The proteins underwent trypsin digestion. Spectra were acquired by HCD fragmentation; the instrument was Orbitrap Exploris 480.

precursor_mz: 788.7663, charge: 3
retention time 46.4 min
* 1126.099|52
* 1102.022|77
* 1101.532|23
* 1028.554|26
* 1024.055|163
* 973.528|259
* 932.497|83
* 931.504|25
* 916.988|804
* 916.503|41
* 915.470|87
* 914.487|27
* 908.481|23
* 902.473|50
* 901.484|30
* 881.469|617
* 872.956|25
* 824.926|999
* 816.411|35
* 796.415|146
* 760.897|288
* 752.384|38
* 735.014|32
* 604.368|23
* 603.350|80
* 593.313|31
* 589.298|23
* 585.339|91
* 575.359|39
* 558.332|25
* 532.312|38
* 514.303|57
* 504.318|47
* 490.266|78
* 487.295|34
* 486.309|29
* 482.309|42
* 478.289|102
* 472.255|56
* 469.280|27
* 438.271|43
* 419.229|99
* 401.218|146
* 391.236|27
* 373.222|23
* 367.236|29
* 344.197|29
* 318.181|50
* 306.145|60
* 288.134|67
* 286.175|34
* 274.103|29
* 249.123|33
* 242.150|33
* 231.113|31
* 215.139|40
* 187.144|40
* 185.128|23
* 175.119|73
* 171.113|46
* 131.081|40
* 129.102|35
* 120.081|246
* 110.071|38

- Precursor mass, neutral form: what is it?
  2363.277 Da, found by subtracting 1.00728 from the m/z and multiplying the difference by 3.

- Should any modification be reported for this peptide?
  The answer is no.

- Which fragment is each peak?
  {"175.119": "y1", "478.289": "y3", "593.313": "y4", "932.497": "y7", "760.897": "y12 2+", "796.415": "y13 2+", "824.926": "y14 2+", "881.469": "y15 2+", "916.988": "y16 2+", "973.528": "y17 2+", "1024.055": "y18 2+", "1126.099": "y20 2+", "171.113": "b2", "318.181": "b3", "419.229": "b4", "532.312": "b5", "603.350": "b6", "914.487": "y7-H2O", "915.470": "y7-NH3", "1028.554": "y8-NH3", "752.384": "y12-NH3 2+", "816.411": "y14-NH3 2+", "872.956": "y15-NH3 2+", "908.481": "y16-NH3 2+", "401.218": "b4-H2O", "514.303": "b5-H2O", "585.339": "b6-H2O", "391.236": "a4", "504.318": "a5", "575.359": "a6", "185.128": "int. LA", "187.144": "int. TL-CO", "215.139": "int. TL", "231.113": "int. FT-H2O", "242.150": "int. AIG", "249.123": "int. FT", "286.175": "int. TLA", "288.134": "int. GFT-H2O", "306.145": "int. GFT", "487.295": "int. YLPL", "589.298": "int. PTNYL", "120.081": "immonium F"}

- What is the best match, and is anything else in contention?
  1) LGFTLAIGAPTNYLPLEDFRR - 99%

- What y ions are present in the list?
  y1, y3, y4, y7, y12, y13, y14, y15, y16, y17, y18 and y20.

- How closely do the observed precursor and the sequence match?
  The m/z calculates to 788.7619, so the error is +5.6 ppm.